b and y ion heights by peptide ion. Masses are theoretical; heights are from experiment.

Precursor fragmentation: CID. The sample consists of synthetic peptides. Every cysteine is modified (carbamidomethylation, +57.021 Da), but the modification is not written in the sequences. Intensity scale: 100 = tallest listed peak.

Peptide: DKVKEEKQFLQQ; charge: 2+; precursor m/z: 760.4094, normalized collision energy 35
(244.129, 3) b2
(275.135, 4) y2
(343.198, 9) b3
(388.219, 3) y3
(396.224, 1) y6^2
(429.240, 1) b7^2
(471.293, 6) b4
(493.269, 1) b8^2
(525.267, 1) y8^2
(535.287, 3) y4
(566.803, 3) b9^2
(589.314, 3) y9^2
(600.335, 8) b5
(623.346, 9) b10^2
(638.848, 9) y10^2
(663.346, 6) y5
(687.375, 100) b11^2
(702.896, 44) y11^2
(729.378, 28) b6
(791.441, 12) y6
(857.473, 13) b7
(920.484, 12) y7
(985.531, 10) b8
(1049.526, 17) y8
(1132.600, 13) b9
(1177.621, 21) y9
(1245.684, 27) b10
(1276.690, 6) y10
(1373.742, 3) b11

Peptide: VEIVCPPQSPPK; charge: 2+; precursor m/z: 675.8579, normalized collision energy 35
(229.118, 12) b2
(244.166, 1) y2
(327.184, 1) y6^2
(341.218, 8) y3
(342.202, 21) b3
(375.711, 1) y7^2
(428.250, 4) y4
(441.271, 16) b4
(455.726, 8) y8^2
(505.260, 3) y9^2
(556.309, 1) y5
(561.802, 30) y10^2
(601.301, 47) b5
(626.324, 4) y11^2
(653.362, 4) y6
(698.354, 1) b6
(750.414, 100) y7
(795.407, 1) b7
(910.445, 69) y8
(923.466, 4) b8
(1009.514, 31) y9
(1010.498, 21) b9
(1107.550, 1) b10
(1122.598, 10) y10
(1204.603, 1) b11
(1251.640, 1) y11

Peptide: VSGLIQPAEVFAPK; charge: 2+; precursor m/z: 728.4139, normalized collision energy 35
(244.129, 5) b3
(244.166, 5) y2
(315.203, 3) y3
(357.213, 9) b4
(381.213, 1) y7^2
(429.740, 1) y8^2
(462.271, 4) y4
(470.297, 20) b5
(493.769, 2) y9^2
(550.311, 2) y10^2
(561.340, 6) y5
(598.356, 28) b6
(606.853, 1) y11^2
(678.880, 3) y13^2
(690.382, 2) y6
(695.409, 1) b7
(761.419, 2) y7
(766.446, 1) b8
(858.472, 100) y8
(895.488, 3) b9
(986.531, 65) y9
(994.557, 2) b10
(1099.615, 27) y10
(1141.625, 3) b11
(1212.662, 8) b12
(1212.699, 8) y11
(1269.720, 1) y12
(1309.715, 1) b13
(1356.752, 1) y13

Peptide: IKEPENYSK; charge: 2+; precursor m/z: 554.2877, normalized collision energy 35
(234.145, 2) y2
(242.186, 25) b2
(299.166, 1) b5^2
(356.187, 1) b6^2
(369.177, 1) y6^2
(371.229, 44) b3
(397.208, 1) y3
(433.698, 1) y7^2
(468.282, 1) b4
(481.235, 1) b8^2
(497.746, 33) y8^2
(511.251, 5) y4
(597.324, 2) b5
(640.294, 4) y5
(711.367, 1) b6
(737.346, 100) y6
(866.389, 98) y7
(874.430, 2) b7
(961.463, 4) b8
(994.484, 1) y8

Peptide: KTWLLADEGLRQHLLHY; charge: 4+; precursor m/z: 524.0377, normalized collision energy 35
(160.074, 1) y2^2
(182.081, 11) y1
(216.616, 1) y3^2
(228.127, 1) y5^3
(230.150, 2) b2
(265.160, 1) b4^2
(273.158, 1) y4^2
(319.140, 7) y2
(321.702, 2) b5^2
(322.847, 1) y7^3
(341.687, 1) y5^2
(357.221, 2) b6^2
(360.542, 1) y8^3
(379.549, 10) y9^3
(405.716, 1) y6^2
(414.734, 1) b7^2
(428.575, 1) b11^3
(432.224, 7) y3
(471.261, 1) b12^3
(479.256, 3) b8^2
(483.767, 4) y7^2
(507.766, 11) b9^2
(529.313, 21) b4
(540.309, 6) y8^2
(545.308, 7) y4
(554.642, 3) b14^3
(559.974, 6) y14^3
(564.308, 1) b10^2
(568.820, 27) y9^2
(592.337, 1) b15^3
(633.341, 21) y10^2
(642.359, 24) b11^2
(642.397, 24) b5
(682.367, 5) y5
(690.855, 79) y11^2
(706.388, 4) b12^2
(713.434, 7) b6
(726.373, 100) y12^2
(774.918, 7) b13^2
(782.915, 42) y13^2
(810.426, 3) y6
(828.461, 15) b7
(831.460, 3) b14^2
(839.457, 43) y14^2
(888.002, 7) b15^2
(932.497, 1) y15^2
(957.504, 1) b8
(966.527, 1) y7
(1014.525, 1) b9
(1079.611, 1) y8
(1127.609, 1) b10
(1136.632, 1) y9
(1265.675, 1) y10
(1283.711, 1) b11
(1380.702, 1) y11

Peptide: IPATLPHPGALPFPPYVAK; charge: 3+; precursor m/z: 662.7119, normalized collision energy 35
(211.144, 3) b2
(218.150, 1) y2
(282.181, 2) b3
(289.171, 1) y5^2
(317.218, 1) y3
(337.697, 8) y6^2
(383.229, 4) b4
(411.231, 1) y7^2
(414.242, 2) b8^2
(459.758, 39) y8^2
(478.272, 56) b10^2
(480.282, 4) y4
(496.313, 5) b5
(516.300, 10) y9^2
(534.814, 93) b11^2
(551.818, 3) y10^2
(577.334, 5) y5
(580.329, 1) y11^2
(583.340, 8) b12^2
(593.366, 3) b6
(628.856, 77) y12^2
(656.874, 6) b13^2
(674.387, 31) y6
(697.385, 7) y13^2
(705.401, 2) b14^2
(730.425, 38) b7
(745.911, 24) y14^2
(821.456, 7) y7
(827.477, 3) b8
(835.459, 4) b16^2
(884.499, 5) b9
(884.993, 5) b17^2
(918.508, 100) y8
(920.511, 17) b18^2
(955.536, 13) b10
(1031.592, 5) y9
(1068.620, 19) b11
(1102.630, 2) y10
(1159.651, 1) y11
(1165.673, 1) b12
(1256.704, 3) y12
(1312.741, 1) b13
(1409.794, 1) b14
(1490.815, 1) y14

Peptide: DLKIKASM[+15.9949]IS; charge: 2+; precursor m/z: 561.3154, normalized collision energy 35
(219.134, 7) y2
(229.118, 11) b2
(299.700, 1) b5^2
(326.670, 1) y6^2
(335.218, 1) b6^2
(357.213, 13) b3
(366.169, 5) y3
(383.212, 2) y7^2
(452.252, 46) b8^2
(470.297, 50) b4
(508.794, 68) b9^2
(524.238, 11) y5
(598.392, 12) b5
(652.333, 56) y6
(669.429, 12) b6
(756.461, 7) b7
(765.417, 100) y7
(893.512, 24) y8
(903.497, 23) b8
(1006.597, 1) y9
(1016.581, 4) b9

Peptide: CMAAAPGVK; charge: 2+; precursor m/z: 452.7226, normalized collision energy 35
(147.113, 11) y1
(236.150, 1) y5^2
(246.181, 5) y2
(292.078, 29) b2
(303.203, 4) y3
(307.187, 7) y7^2
(363.116, 34) b3
(400.255, 34) y4
(434.153, 32) b4
(471.293, 26) y5
(505.190, 25) b5
(542.330, 38) y6
(602.242, 1) b6
(613.367, 100) y7
(659.264, 11) b7
(744.407, 3) y8
(758.332, 11) b8

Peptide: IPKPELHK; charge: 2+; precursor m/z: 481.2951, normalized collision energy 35
(147.113, 2) y1
(211.144, 6) b2
(263.653, 1) y4^2
(283.171, 1) b5^2
(284.172, 1) y2
(312.179, 1) y5^2
(339.239, 9) b3
(376.227, 35) y6^2
(397.256, 6) y3
(408.242, 7) b7^2
(424.753, 100) y7^2
(436.292, 1) b4
(526.298, 1) y4
(565.334, 7) b5
(623.351, 56) y5
(678.419, 4) b6
(751.446, 17) y6
(815.477, 15) b7
(848.499, 9) y7

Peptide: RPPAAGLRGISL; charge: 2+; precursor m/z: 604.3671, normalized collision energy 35
(219.134, 12) y2
(254.161, 5) b2
(275.658, 1) b6^2
(332.200, 2) b7^2
(332.218, 2) y3
(351.214, 1) b3
(358.227, 1) y7^2
(389.239, 1) y4
(410.251, 32) b8^2
(422.251, 5) b4
(429.264, 1) y9^2
(438.762, 9) b9^2
(477.790, 16) y10^2
(493.288, 6) b5
(495.304, 12) b10^2
(526.317, 73) y11^2
(545.341, 2) y5
(550.310, 8) b6
(658.425, 1) y6
(663.394, 14) b7
(715.446, 6) y7
(786.483, 8) y8
(819.495, 2) b8
(857.520, 8) y9
(876.516, 1) b9
(954.573, 28) y10
(989.600, 1) b10
(1051.626, 100) y11
(1076.632, 1) b11

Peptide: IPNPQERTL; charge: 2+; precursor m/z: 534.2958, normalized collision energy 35
(211.144, 5) b2
(233.150, 1) y2
(323.680, 1) y5^2
(325.187, 7) b3
(372.206, 11) y6^2
(389.251, 4) y3
(418.225, 2) b7^2
(422.240, 1) b4
(429.227, 14) y7^2
(468.749, 8) b8^2
(477.754, 100) y8^2
(518.293, 3) y4
(550.298, 1) b5
(646.352, 2) y5
(679.341, 1) b6
(743.405, 44) y6
(835.442, 1) b7
(857.448, 16) y7
(936.490, 1) b8
(954.500, 4) y8

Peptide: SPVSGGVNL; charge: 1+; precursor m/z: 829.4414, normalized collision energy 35
(246.145, 3) y2
(284.160, 7) b3
(345.213, 1) y3
(371.193, 6) b4
(402.235, 1) y4
(428.214, 5) b5
(459.256, 6) y5
(485.235, 17) b6
(546.288, 40) y6
(584.304, 100) b7
(645.357, 9) y7
(698.347, 50) b8
(742.409, 4) y8

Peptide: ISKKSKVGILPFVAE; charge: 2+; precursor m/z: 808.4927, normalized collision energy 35
(318.166, 2) y3
(329.218, 3) b3
(386.258, 1) b7^2
(457.313, 9) b4
(465.234, 1) y4
(471.311, 1) b9^2
(544.345, 7) b5
(562.287, 50) y5
(576.379, 2) b11^2
(580.340, 1) y11^2
(644.387, 4) y12^2
(649.913, 22) b12^2
(672.440, 7) b6
(675.371, 34) y6
(699.448, 100) b13^2
(708.435, 9) y13^2
(734.966, 86) b14^2
(751.951, 7) y14^2
(771.509, 15) b7
(788.455, 1) y7
(828.530, 4) b8
(845.477, 4) y8
(941.614, 47) b9
(944.545, 5) y9
(1054.698, 83) b10
(1072.640, 7) y10
(1151.751, 2) b11
(1159.672, 20) y11
(1287.767, 11) y12
(1298.819, 3) b12
(1397.888, 1) b13
(1415.862, 1) y13
(1468.925, 1) b14

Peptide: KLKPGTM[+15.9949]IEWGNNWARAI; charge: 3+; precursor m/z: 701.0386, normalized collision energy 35
(203.139, 2) y2
(234.171, 1) b4^2
(242.186, 15) b2
(313.205, 2) b6^2
(359.240, 32) y3
(365.703, 6) y6^2
(370.281, 27) b3
(422.725, 5) y7^2
(430.277, 63) y4
(443.265, 9) b8^2
(451.236, 3) y8^2
(467.334, 4) b4
(507.786, 19) b9^2
(524.355, 4) b5
(544.275, 33) y9^2
(600.826, 36) b10^2
(616.357, 52) y5
(625.403, 14) b6
(629.337, 35) b11^2
(665.339, 20) y11^2
(686.358, 59) b12^2
(730.399, 32) y6
(743.380, 29) b13^2
(772.439, 8) b7
(789.380, 4) y13^2
(836.419, 49) b14^2
(844.442, 30) y7
(866.417, 100) y15^2
(871.938, 26) b15^2
(885.523, 30) b8
(901.464, 79) y8
(930.465, 39) y16^2
(949.988, 18) b16^2
(985.507, 46) b17^2
(987.007, 52) y17^2
(1014.565, 19) b9
(1087.543, 47) y9
(1200.645, 7) b10
(1216.586, 19) y10
(1257.666, 2) b11
(1329.670, 2) y11
(1371.709, 1) b12
(1634.774, 1) y14
(1671.831, 1) b14
(1731.827, 1) y15